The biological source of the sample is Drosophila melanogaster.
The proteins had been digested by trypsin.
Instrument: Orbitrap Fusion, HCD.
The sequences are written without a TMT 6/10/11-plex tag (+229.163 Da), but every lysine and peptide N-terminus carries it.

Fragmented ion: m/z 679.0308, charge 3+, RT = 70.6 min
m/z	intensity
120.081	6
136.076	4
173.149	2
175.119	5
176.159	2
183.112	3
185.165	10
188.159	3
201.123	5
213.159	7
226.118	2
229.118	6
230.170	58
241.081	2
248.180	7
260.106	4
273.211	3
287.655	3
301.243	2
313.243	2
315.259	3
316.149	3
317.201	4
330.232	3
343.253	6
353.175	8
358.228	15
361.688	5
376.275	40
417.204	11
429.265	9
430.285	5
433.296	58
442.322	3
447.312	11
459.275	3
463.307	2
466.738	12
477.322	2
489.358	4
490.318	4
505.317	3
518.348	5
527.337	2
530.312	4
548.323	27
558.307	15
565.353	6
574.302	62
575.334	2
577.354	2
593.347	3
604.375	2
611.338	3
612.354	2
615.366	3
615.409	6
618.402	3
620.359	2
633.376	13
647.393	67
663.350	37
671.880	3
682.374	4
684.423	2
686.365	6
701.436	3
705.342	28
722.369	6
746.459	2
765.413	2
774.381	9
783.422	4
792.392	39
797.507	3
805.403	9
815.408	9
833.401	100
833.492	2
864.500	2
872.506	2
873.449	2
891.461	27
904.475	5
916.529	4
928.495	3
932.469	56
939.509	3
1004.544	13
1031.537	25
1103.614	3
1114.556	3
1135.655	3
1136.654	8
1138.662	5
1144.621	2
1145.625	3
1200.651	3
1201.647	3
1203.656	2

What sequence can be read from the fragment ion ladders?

Since the precursor at m/z 679.0308 has charge 3+, its neutral mass is 2034.071 Da.

y ions, from the C-terminus, starting at water plus a proton (19.018):
y1 376.275: +357.257 = K(+229.16)
y2 433.296: +57.021 = G
y3 548.323: +115.027 = D
y4 663.350: +115.027 = D
y5 792.392: +129.042 = E
y6 891.461: +99.069 = V
y7 1004.544: +113.083 = L/I
y8 1103.614: +99.070 = V
Difference between MH+ and the last y ion: 931.46 = an open gap

Series: b; read from: N-terminus; start: a proton (1.007):
b1 358.228: +357.221 = Q with the terminal +229.16
b2 459.275: +101.047 = T
b3 574.302: +115.027 = D
b4 705.342: +131.040 = M
b5 833.401: +128.059 = Q
b6 932.469: +99.068 = V
b7 1031.537: +99.068 = V
b8 1144.621: +113.084 = L/I

With a calculated mass of 2034.071 Da, QTDMQVVIVEDDGK is the matched peptide. The masses do not tell L from I, so that choice is not read from the ladders.

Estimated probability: 99%
Ions assigned:
185.165,int(VI-CO)
201.123,int(VE-CO)
213.159,int(VI)
229.118,int(VE)
230.170,whole tag
260.106,int(MQ)
330.232,a1
358.228,b1
376.275,y1
433.296,y2
459.275,b2
530.312,y3-H2O
548.323,y3
574.302,b3
663.350,y4
705.342,b4
774.381,y5-H2O
792.392,y5
805.403,a5
833.401,b5
873.449,y6-H2O
891.461,y6
904.475,a6
932.469,b6
1004.544,y7
1031.537,b7
1103.614,y8
1144.621,b8